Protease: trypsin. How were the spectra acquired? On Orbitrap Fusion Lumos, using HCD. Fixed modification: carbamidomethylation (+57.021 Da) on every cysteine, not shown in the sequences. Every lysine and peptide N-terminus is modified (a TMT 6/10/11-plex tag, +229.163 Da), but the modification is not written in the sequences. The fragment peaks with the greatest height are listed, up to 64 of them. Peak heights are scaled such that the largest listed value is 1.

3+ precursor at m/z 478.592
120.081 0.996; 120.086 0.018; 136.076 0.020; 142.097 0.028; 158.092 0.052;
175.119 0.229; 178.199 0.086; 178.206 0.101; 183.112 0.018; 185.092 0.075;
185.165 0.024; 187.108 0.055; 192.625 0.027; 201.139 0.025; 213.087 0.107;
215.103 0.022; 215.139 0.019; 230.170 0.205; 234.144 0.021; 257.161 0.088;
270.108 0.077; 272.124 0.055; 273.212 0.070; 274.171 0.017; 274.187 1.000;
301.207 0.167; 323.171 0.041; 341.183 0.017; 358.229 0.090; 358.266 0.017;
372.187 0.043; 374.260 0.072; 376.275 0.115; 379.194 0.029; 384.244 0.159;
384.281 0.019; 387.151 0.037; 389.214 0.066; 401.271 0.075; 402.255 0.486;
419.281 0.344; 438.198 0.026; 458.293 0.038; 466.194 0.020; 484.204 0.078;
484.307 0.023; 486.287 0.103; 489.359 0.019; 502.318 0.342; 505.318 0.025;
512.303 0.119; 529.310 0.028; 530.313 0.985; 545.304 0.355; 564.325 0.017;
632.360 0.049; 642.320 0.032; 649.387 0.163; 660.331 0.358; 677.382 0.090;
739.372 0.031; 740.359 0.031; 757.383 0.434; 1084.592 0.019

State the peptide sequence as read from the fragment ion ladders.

The neutral mass of the precursor (m/z 478.592, 3+) is 1432.754 Da.

The y-ion series, read from the C-terminus, with a start of 19.018 (water plus a proton):
y1 175.119: +156.101 = R
y2 274.187: +99.068 = V
y3 389.214: +115.027 = D
y? 545.304: +156.090 = a gap, perhaps R, or G + V
y? 660.331: +115.027 = D
y? 757.383: +97.052 = P
Delta (MH+ - last y): 676.38 = a gap (residues unknown)

b series, N-terminal residue first, counted from a proton (1.007):
b1 301.207: +300.200 = A with the terminal +229.16
b2 402.255: +101.048 = T
b3 530.313: +128.058 = Q
b4 677.382: +147.069 = F

Together the steps give ATQFPD(156.090 Da)DVR, with each open stretch written as its mass.

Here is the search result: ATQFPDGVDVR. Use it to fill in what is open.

- GV: calculated 156.090, observed 156.090
Total: 1432.751 Da calculated, 1432.754 Da from the precursor.

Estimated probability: 0.99
Marked peaks: 120.08 = immonium F, 158.09 = y1-NH3, 175.12 = y1, 185.09 = int PD-CO, 187.11 = int VD-CO, 213.09 = int PD, 215.10 = int VD, 230.17 = whole tag, 257.16 = y2-NH3, 270.11 = int PDG, 272.12 = int DGV, 273.21 = a1, 274.19 = y2, 301.21 = b1, 372.19 = y3-NH3, 374.26 = a2, 379.19 = y7++, 384.24 = b2-H2O, 387.15 = int DGVD, 389.21 = y3, 402.26 = b2, 484.20 = int PDGVD, 502.32 = a3, 512.30 = b3-H2O, 530.31 = b3, 545.30 = y5, 642.32 = y6-H2O, 649.39 = a4, 660.33 = y6, 677.38 = b4, 739.37 = y7-H2O, 740.36 = y7-NH3, 757.38 = y7